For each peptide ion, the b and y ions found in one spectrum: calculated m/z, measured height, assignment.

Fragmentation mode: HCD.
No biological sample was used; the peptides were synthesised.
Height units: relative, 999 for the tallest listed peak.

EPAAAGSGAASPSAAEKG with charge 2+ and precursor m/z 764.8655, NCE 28
204.134	185 "y2"
227.103	62 "b2"
298.140	86 "b3"
333.177	99 "y3"
369.177	148 "b4"
404.214	160 "y4"
440.214	173 "b5"
475.251	86 "y5"
497.235	74 "b6"
545.262	12 "y13(2+)"
562.283	37 "y6"
580.781	25 "y14(2+)"
616.299	37 "y15(2+)"
651.818	25 "y16(2+)"
659.336	691 "y7"
700.344	136 "y17(2+)"
712.326	49 "b9"
746.368	407 "y8"
783.363	62 "b10"
817.405	345 "y9"
870.395	74 "b11"
888.442	148 "y10"
945.464	469 "y11"
1032.496	284 "y12"
1089.517	999 "y13"
1160.554	506 "y14"
1196.554	25 "b15"
1231.591	148 "y15"
1302.628	86 "y16"
1325.597	25 "b16"

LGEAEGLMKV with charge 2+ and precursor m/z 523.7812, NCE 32
118.086	280 "y1"
171.113	420 "b2"
246.181	330 "y2"
300.155	260 "b3"
371.193	130 "b4"
377.222	270 "y3"
500.235	40 "b5"
547.327	340 "y5"
557.257	100 "b6"
676.370	210 "y6"
747.407	480 "y7"
876.450	290 "y8"
933.471	999 "y9"

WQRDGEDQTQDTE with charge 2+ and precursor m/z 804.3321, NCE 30
148.060	609 "y1"
249.108	999 "y2"
315.145	170 "b2"
364.135	190 "y3"
444.186	110 "b7(2+)"
471.246	260 "b3"
492.194	140 "y4"
508.215	200 "b8(2+)"
558.739	300 "b9(2+)"
586.273	180 "b4"
593.241	130 "y5"
622.768	110 "b10(2+)"
643.295	100 "b5"
680.282	310 "b11(2+)"
730.805	210 "b12(2+)"
772.337	559 "b6"
887.364	979 "b7"
1015.423	959 "b8"
1116.470	709 "b9"
1244.529	480 "b10"
1293.519	250 "y11"
1359.556	470 "b11"

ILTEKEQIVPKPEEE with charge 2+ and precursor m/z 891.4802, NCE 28
227.175	110 "b2"
277.103	40 "y2"
328.223	50 "b3"
406.146	10 "y3"
457.266	50 "b4"
503.198	889 "y4"
585.361	60 "b5"
631.293	90 "y5"
663.351	80 "y11(2+)"
688.911	20 "b12(2+)"
714.403	130 "b6"
727.872	40 "y12(2+)"
728.346	999 "y6"
753.432	40 "b13(2+)"
778.396	240 "y13(2+)"
817.954	80 "b14(2+)"
827.415	350 "y7"
834.938	120 "y14(2+)"
842.462	170 "b7"
940.499	90 "y8"
955.546	270 "b8"
1054.614	589 "b9"
1068.557	60 "y9"
1151.667	20 "b10"
1197.600	140 "y10"
1279.762	80 "b11"
1325.695	50 "y11"
1454.737	30 "y12"
1555.785	60 "y13"

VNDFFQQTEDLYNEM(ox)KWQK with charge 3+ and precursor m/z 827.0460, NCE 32
147.113	140 "y1"
214.119	569 "b2"
275.171	190 "y2"
329.146	999 "b3"
461.251	260 "y3"
476.214	130 "b4"
571.769	40 "y8(2+)"
589.346	170 "y4"
623.282	40 "b5"
628.311	30 "y9(2+)"
736.381	120 "y5"
750.345	80 "y11(2+)"
751.341	40 "b6"
800.869	240 "y12(2+)"
864.898	200 "y13(2+)"
879.400	80 "b7"
928.928	230 "y14(2+)"
979.467	250 "y7"
980.447	140 "b8"
1002.462	360 "y15(2+)"
1075.996	120 "y16(2+)"
1109.490	30 "b9"
1133.510	210 "y17(2+)"
1142.530	190 "y8"
1190.531	120 "y18(2+)"
1255.614	120 "y9"
1370.641	80 "y10"
1499.683	40 "y11"
1500.664	30 "b12"
1600.731	40 "y12"

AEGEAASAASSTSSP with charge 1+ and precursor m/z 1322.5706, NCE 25
258.108	81 "b3"
458.188	149 "b5"
529.225	243 "b6"
616.257	324 "b7"
636.284	149 "y7"
687.294	716 "b8"
707.321	203 "y8"
758.332	999 "b9"
794.353	189 "y9"
845.364	580 "b10"
865.390	54 "y10"
932.396	351 "b11"
936.427	54 "y11"
1033.443	270 "b12"
1065.469	54 "y12"
1120.475	257 "b13"
1122.491	81 "y13"
1207.507	661 "b14"

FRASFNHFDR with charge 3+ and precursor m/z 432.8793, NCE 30
175.119	440 "y1"
287.640	491 "y4(2+)"
290.146	237 "y2"
304.177	51 "b2"
344.662	51 "y5(2+)"
375.214	34 "b3"
430.712	119 "b7(2+)"
437.214	999 "y3"
461.712	17 "y7(2+)"
462.246	169 "b4"
497.230	51 "y8(2+)"
561.759	51 "b9(2+)"
574.273	271 "y4"
575.281	85 "y9(2+)"
609.314	203 "b5"
688.316	68 "y5"
723.357	525 "b6"

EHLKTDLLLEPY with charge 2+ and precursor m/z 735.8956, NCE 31
182.081	100 "y1"
267.109	40 "b2"
279.134	999 "y2"
380.193	40 "b3"
475.769	30 "b8(2+)"
532.311	30 "b9(2+)"
609.336	20 "b5"
645.359	100 "b11(2+)"
724.362	20 "b6"
837.446	50 "b7"
950.531	90 "b8"
1063.615	60 "b9"
1192.657	220 "b10"

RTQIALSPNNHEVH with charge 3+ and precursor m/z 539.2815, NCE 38
156.077	709 "y1"
193.611	30 "b3(2+)"
250.153	80 "b4(2+)"
255.145	170 "y2"
258.156	40 "b2"
261.127	50 "y4(2+)"
285.672	150 "b5(2+)"
318.148	30 "y5(2+)"
375.170	40 "y6(2+)"
384.188	100 "y3"
385.730	50 "b7(2+)"
386.215	609 "b3"
423.696	290 "y7(2+)"
467.212	80 "y8(2+)"
499.299	619 "b4"
521.247	120 "y4"
570.336	999 "b5"
616.828	50 "b11(2+)"
635.290	90 "y5"
681.350	70 "b12(2+)"
683.420	430 "b6"
749.333	110 "y6"
770.452	320 "b7"
846.385	220 "y7"
933.417	50 "y8"
981.548	40 "b9"
1046.501	20 "y9"
1095.591	80 "b10"

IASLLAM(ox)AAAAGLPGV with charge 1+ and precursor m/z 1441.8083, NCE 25
272.160	70 "y3"
385.245	30 "y4"
498.329	30 "b5"
569.366	60 "b6"
655.377	30 "y8"
716.401	130 "b7"
726.414	40 "y9"
787.438	230 "b8"
858.475	450 "b9"
873.450	110 "y10"
929.512	549 "b10"
944.487	150 "y11"
1000.550	559 "b11"
1057.571	999 "y12"
1170.655	709 "y13"